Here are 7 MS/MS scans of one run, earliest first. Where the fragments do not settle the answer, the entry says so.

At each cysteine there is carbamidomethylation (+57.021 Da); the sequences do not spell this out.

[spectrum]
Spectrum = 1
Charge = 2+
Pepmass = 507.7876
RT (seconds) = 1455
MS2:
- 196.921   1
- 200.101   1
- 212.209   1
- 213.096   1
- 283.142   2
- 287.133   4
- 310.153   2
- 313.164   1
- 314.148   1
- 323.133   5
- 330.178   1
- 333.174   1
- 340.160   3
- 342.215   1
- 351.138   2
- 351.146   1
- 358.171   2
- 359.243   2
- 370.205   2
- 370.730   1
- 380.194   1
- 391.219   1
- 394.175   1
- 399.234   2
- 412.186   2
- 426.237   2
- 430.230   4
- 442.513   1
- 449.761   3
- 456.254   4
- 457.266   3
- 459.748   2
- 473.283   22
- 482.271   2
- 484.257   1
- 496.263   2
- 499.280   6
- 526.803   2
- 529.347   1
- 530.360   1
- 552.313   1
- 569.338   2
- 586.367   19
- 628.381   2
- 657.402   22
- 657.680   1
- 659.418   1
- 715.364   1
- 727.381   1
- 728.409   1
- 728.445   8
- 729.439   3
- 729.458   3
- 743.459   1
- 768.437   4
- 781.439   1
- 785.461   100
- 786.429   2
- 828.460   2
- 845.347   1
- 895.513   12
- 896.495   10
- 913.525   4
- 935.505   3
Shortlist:
1) TQGAAINALR, 0.99
Molecular formula: C42H75N15O14
Share of listed intensity explained: 71%
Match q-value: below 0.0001
Ions assigned: b3 287.133, a4 330.178, b4-H2O 340.160, y3-NH3 342.215, b4 358.171, y3 359.243, AAIN internal 370.205, b5-NH3 412.186, y4-NH3 456.254, y9^2 457.266, y4 473.283, precursor-NH3^2 499.280, y5-NH3 569.338, y5 586.367, y6 657.402, b8 727.381, y7 728.445, y8-NH3 768.437, y8 785.461, y9-NH3 896.495, y9 913.525

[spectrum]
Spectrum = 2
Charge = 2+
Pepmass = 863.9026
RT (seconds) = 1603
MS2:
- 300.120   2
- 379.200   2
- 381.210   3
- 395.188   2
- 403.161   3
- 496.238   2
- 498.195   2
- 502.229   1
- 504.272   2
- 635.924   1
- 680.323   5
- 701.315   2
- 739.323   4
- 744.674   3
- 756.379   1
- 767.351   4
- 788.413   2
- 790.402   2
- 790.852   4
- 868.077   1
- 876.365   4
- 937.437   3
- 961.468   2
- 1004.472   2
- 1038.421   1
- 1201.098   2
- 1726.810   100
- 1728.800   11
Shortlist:
1) RVQFGAEGDSPSDFSK, 0.90
Molecular formula: C74H111N21O27
Share of listed intensity explained: 11%
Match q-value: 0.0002
Ions assigned: y3 381.210, y4 496.238, y6 680.323, y7 767.351, b7 788.413, b15^2 790.852

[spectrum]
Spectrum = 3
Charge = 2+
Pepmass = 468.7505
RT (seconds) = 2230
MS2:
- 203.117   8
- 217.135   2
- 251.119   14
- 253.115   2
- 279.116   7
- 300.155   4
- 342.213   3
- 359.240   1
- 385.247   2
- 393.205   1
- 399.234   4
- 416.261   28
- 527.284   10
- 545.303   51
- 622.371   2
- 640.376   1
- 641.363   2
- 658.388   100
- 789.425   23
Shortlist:
1) FMLEGLAR, 0.99
Molecular formula: C42H69N11O11S
Share of listed intensity explained: 89%
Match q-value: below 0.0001
Ions assigned: a2 251.119, b2 279.116, LEG internal 300.155, y3-NH3 342.213, y3 359.240, y4-NH3 399.234, y4 416.261, y5 545.303, y6-H2O 640.376, y6-NH3 641.363, y6 658.388, y7 789.425

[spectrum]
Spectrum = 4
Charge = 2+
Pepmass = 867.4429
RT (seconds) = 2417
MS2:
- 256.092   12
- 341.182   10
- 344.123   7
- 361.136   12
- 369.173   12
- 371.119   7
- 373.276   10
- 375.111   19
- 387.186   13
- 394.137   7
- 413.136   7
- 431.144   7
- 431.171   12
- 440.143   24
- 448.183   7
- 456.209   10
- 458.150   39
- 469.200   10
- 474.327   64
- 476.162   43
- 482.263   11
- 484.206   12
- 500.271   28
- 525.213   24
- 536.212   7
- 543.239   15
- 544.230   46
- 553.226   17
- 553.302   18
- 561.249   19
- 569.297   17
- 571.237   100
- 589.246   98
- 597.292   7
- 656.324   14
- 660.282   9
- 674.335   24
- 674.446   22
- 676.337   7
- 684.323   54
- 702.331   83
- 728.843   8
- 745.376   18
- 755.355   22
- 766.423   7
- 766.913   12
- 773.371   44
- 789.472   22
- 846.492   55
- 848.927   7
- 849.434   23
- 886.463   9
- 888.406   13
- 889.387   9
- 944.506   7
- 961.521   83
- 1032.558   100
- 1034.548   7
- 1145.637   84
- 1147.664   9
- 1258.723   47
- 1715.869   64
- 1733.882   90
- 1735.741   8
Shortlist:
1) LVTTGAVTAFSPMPGER, 0.50
2) AGAASCIVGRATEIAMR, 0.20
The fragments do not clearly separate these candidates.
Ions assigned for the first candidate: y14-NH3^2 702.331, y7-H2O 755.355, y7 773.371, b10 961.521, b12 1145.637, precursor 1733.882
Probable second peptide in the scan: DSNGTLLADGDTVTLIK, charge 2, m/z 866.95; its peaks: y4 474.327, y6 674.446, y7 789.472, y8 846.492, y10 1032.558, y12 1258.723

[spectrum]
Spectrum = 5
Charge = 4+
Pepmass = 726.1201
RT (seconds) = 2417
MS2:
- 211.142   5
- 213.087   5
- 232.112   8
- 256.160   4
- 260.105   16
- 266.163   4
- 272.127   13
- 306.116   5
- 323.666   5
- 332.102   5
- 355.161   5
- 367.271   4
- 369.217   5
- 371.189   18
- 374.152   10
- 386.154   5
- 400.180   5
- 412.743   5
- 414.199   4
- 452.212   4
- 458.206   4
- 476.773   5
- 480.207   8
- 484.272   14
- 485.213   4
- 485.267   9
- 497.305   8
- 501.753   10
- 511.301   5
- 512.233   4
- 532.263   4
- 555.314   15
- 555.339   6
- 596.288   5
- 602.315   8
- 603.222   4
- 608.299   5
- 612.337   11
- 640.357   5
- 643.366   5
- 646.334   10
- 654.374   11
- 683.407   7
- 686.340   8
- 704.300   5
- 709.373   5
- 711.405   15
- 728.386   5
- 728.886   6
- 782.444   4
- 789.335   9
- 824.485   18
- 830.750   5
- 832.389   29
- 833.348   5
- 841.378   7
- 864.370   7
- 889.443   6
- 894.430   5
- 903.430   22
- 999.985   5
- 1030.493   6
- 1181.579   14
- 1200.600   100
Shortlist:
1) LVDGVVAGIAGYGNCVGVPTVAGETNFHK, 0.90
Molecular formula: C128H201N35O40S
Share of listed intensity explained: 54%
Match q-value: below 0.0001
Ions assigned: CV-CO internal 232.112, CV internal 260.105, y2-H2O 266.163, y5^2 323.666, GNC internal 332.102, VDGV internal 371.189, y8^2 452.212, b5 484.272, y9^2 501.753, y17^3 596.288, y5 646.334, b7 654.374, a8 683.407, b8 711.405, y14^2 728.386, y14^2 isotope 728.886, b9 824.485, y7 832.389, y8 903.430, y20-H2O^2 1030.493, y11 1200.600

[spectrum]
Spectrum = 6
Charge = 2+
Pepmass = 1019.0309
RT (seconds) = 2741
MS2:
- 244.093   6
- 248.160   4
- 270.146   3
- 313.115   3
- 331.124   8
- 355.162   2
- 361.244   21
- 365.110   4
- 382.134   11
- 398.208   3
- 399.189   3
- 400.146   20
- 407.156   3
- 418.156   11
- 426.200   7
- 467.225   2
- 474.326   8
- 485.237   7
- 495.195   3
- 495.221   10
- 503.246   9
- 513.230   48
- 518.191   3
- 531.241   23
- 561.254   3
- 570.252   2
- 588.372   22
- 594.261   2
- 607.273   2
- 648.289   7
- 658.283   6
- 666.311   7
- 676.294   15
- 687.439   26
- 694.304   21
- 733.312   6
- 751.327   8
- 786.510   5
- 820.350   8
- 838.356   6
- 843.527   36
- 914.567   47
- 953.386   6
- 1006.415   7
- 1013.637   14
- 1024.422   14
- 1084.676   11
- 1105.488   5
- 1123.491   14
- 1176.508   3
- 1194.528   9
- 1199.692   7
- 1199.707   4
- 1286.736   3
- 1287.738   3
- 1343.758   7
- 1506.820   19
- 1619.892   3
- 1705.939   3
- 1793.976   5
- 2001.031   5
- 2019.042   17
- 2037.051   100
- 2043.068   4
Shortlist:
1) DGASSIYGSDAVAGVVNIITK, 0.99
Molecular formula: C88H145N23O32
Share of listed intensity explained: 83%
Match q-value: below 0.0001
Ions assigned: b3 244.093, y2 248.160, b4-H2O 313.115, b4 331.124, y3 361.244, b5-H2O 400.146, b5 418.156, y4 474.326, a6 503.246, b6-H2O 513.230, b6 531.241, y5 588.372, a7 666.311, b7-H2O 676.294, y6 687.439, b7 694.304, b8-H2O 733.312, b8 751.327, y7 786.510, b9-H2O 820.350, b9 838.356, y8 843.527, y9 914.567, b10 953.386, b11-H2O 1006.415, y10 1013.637, b11 1024.422, y11 1084.676, b12-H2O 1105.488, b12 1123.491, b13-H2O 1176.508, b13 1194.528, y12 1199.707, y13 1286.736, y13 isotope 1287.738, y14 1343.758, y15 1506.820, y16 1619.892, y18 1793.976, precursor 2037.051

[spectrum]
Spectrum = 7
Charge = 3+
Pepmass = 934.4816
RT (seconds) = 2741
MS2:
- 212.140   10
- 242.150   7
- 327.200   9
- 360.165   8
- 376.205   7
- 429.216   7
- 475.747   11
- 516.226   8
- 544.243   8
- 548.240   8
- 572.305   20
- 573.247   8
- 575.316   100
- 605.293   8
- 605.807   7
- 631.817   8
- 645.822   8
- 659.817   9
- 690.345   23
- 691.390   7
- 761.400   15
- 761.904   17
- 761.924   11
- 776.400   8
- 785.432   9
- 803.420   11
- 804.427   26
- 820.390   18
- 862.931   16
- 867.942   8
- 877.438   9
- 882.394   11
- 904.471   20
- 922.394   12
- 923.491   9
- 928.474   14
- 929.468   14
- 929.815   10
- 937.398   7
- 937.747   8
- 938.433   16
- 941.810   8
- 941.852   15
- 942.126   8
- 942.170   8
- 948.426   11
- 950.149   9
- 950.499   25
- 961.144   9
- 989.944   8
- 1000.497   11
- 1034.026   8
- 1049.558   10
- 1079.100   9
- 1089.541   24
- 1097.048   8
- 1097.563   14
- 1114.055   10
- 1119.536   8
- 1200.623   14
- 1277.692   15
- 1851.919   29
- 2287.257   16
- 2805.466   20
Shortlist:
1) DATDLGPRPASAGAPFDIVFLDPPYAK, 0.90
Molecular formula: C129H193N31O39
Share of listed intensity explained: 46%
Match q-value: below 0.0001
Ions assigned: y8^2 475.747, b5 516.226, PFDIV internal 572.305, b6 573.247, y5 575.316, b13^2 605.293, b14-H2O^2 631.817, y6 690.345, y13^2 761.400, y13^2 isotope 761.904, y7-H2O 785.432, y7 803.420, b17^2 820.390, b18-H2O^2 867.942, y17^2 904.471, precursor-H2O^3 928.474, y8 950.499, y9 1049.558, b22^2 1114.055, y11 1277.692, b19 1851.919

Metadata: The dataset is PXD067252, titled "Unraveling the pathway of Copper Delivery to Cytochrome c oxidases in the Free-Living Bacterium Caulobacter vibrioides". The sample under study is from Caulobacter vibrioides NA1000. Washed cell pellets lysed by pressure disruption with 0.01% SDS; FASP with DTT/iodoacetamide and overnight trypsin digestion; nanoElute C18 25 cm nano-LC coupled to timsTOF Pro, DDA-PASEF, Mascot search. The protease used was trypsin. For these measurements the instrument was timsTOF Pro.